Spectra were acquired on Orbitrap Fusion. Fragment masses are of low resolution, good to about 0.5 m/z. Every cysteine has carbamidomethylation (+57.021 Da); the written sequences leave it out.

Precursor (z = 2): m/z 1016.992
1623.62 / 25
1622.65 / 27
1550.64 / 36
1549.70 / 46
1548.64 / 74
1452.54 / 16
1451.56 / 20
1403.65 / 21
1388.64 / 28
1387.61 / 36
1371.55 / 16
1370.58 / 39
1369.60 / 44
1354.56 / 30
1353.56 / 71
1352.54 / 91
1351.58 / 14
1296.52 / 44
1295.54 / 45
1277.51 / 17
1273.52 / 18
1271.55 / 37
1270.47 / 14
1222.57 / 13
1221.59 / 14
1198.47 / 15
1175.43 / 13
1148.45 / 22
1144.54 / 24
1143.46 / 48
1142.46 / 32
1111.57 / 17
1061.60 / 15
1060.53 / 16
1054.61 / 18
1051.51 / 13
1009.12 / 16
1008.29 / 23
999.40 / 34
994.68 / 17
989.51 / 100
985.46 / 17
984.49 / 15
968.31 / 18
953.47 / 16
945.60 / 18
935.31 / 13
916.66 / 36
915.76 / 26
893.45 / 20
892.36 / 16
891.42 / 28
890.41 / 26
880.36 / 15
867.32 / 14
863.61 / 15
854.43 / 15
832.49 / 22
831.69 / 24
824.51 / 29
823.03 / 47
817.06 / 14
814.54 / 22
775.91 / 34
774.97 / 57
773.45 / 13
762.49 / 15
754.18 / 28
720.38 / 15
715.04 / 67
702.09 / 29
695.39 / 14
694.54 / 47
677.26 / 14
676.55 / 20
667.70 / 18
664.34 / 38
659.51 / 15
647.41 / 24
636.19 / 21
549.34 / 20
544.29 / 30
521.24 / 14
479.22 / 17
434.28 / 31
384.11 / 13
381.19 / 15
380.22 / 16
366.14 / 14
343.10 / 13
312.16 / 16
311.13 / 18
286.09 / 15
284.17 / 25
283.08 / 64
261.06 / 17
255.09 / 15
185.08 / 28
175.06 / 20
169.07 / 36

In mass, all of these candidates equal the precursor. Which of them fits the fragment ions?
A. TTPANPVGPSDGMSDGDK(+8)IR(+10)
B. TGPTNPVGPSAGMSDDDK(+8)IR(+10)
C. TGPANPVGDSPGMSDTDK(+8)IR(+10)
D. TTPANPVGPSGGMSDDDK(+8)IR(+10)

D
The matched b and y ions number 14 for A, 7 for B, 4 for C and 17 for D.

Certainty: 99%
Assignments:
mz,ion
175.06,a2
185.08,y1 or b2-18
343.10,a4
434.28,y3
549.34,y4
664.34,y5
720.38,b8-18
774.97,y15^2
1111.57,y10
1198.47,y11
1277.51,y12-18
1295.54,y12
1296.52,y12 M+1
1351.58,b15-18
1352.54,y13
1353.56,y13 M+1
1369.60,b15
1370.58,b15 M+1
1451.56,y14
1452.54,y14 M+1
1548.64,y15
1549.70,y15 M+1